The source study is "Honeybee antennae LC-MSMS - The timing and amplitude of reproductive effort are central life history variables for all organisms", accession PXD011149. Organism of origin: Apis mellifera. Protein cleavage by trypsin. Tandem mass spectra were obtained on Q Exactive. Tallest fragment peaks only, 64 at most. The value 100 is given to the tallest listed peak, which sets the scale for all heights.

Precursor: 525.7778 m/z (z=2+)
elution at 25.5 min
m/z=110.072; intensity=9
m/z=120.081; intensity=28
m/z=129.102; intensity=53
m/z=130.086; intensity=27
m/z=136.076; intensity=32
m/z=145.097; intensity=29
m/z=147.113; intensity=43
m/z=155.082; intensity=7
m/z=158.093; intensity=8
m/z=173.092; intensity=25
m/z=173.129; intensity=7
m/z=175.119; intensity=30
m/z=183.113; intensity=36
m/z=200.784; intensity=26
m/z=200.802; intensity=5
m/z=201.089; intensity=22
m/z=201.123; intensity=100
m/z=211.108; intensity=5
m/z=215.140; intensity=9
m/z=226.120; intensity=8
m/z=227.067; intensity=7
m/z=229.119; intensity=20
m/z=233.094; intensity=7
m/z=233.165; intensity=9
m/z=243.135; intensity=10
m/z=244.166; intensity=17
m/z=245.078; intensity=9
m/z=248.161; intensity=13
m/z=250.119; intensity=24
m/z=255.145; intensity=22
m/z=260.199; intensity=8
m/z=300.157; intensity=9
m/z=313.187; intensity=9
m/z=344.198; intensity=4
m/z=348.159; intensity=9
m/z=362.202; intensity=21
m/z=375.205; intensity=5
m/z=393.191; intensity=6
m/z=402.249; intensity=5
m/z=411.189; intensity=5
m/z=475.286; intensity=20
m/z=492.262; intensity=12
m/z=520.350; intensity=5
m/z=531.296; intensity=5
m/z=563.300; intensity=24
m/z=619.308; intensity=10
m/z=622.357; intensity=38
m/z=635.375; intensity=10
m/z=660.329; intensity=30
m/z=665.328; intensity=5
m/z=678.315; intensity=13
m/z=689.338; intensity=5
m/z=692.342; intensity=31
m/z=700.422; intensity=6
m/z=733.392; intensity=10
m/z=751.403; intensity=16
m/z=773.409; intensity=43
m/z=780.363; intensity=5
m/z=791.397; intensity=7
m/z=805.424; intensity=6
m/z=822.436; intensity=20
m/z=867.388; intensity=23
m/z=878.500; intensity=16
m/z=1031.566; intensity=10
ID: EVAEFLNTK
Chance of being right: 0.99
Elemental formula: C47H75N11O16 | Theoretical neutral mass: 1049.5393 Da | Explained intensity: 42% | Bonds covered: 7 of 8 | From protein: Uncharacterized protein LOC412607 isoform X1 (LOC412607, A0A7M7LR70) | Protein positions: 293-301 | Species: Apis mellifera | Neutral mass: 1049.541 Da | Stretches of unproven order: E1-V2
Identified fragments:
y1+: 147.113
y2+: 248.161
y3+: 362.202
y4+: 475.286
y5+: 622.357
y6+: 751.403
y7+: 822.436
b2+: 229.119
b3+: 300.157
b6+: 689.338
y1-H2O+: 129.102
y1-NH3+: 130.086
y3-H2O+: 344.198
y6-H2O+: 733.392
y7-NH3+: 805.424
b2-H2O+: 211.108
b4-H2O+: 411.189
a2+: 201.123
int AEF: 348.159
int FLN: 375.205
F immonium: 120.081
Likely co-fragmented peptide: TADKDFLLK (2+), giving b2+ 173.092, y2+ 260.199, y4+ 520.350, y5+ 635.375, b6+ 678.315, b7+ 791.397, y7+ 878.500